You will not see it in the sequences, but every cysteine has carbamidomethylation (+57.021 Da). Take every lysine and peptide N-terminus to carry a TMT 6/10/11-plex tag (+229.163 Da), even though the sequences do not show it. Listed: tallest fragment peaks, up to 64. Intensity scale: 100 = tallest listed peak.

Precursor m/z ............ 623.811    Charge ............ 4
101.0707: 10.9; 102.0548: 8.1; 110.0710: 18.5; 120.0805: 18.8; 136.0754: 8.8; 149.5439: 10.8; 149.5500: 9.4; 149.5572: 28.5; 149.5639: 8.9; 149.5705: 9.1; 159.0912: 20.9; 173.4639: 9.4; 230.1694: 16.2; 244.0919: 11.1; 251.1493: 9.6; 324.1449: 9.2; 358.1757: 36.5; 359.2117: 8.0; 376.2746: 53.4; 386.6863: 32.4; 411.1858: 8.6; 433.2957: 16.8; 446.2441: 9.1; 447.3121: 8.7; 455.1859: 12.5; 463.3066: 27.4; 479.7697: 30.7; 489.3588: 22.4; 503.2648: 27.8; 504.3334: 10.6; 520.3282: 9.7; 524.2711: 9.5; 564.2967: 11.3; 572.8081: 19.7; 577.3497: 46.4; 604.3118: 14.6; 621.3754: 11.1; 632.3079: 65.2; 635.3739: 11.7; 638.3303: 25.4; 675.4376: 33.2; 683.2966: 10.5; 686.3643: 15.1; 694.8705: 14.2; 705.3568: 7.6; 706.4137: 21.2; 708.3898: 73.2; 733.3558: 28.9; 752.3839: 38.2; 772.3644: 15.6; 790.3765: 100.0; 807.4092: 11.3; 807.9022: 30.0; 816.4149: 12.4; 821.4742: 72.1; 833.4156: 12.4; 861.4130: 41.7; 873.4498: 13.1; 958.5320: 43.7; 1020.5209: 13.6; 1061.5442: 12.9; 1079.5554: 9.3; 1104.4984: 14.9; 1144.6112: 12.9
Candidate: ESGETGAQDIMWHLMNSK (firm)
Calculated monoisotopic mass: 2491.2241 Da
Matched intensity: 72%
Cleavages seen: 17 of 17
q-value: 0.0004
Protein match: Uncharacterized protein (CTHT_0058120, G0SCR1)
Protein positions: 333-350
Neutral mass: 2491.215 Da
Stretches of unproven order: none
Peak assignments: immonium Q 101.07; immonium E 102.05; immonium H 110.07; immonium W 159.09; cleaved tag 230.17; internal QD 244.09; internal HL 251.15; internal WH 324.14; b1 359.21; y1 376.27; b2 446.24; internal MWH 455.19; y2 463.31; y6²⁺ 479.77; b3 503.26; y7-NH3²⁺ 564.30; y7²⁺ 572.81; y3 577.35; a4 604.31; b4 632.31; y8²⁺ 638.33; y9-NH3²⁺ 686.36; y9²⁺ 694.87; a5 705.36; y4 708.39; b5 733.36; y10²⁺ 752.38; b6-H2O 772.36; b6 790.38; y11-H2O²⁺ 807.41; y11-NH3²⁺ 807.90; y11²⁺ 816.41; y5 821.47; a7 833.42; b7 861.41; y6 958.53; b9 1104.50; y7 1144.61

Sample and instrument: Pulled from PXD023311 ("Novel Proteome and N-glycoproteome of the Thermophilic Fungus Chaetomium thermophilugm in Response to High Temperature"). organism=Thermochaetoides thermophila. The digestion used trypsin. MS instrument: Q Exactive Plus | fragmentation: HCD.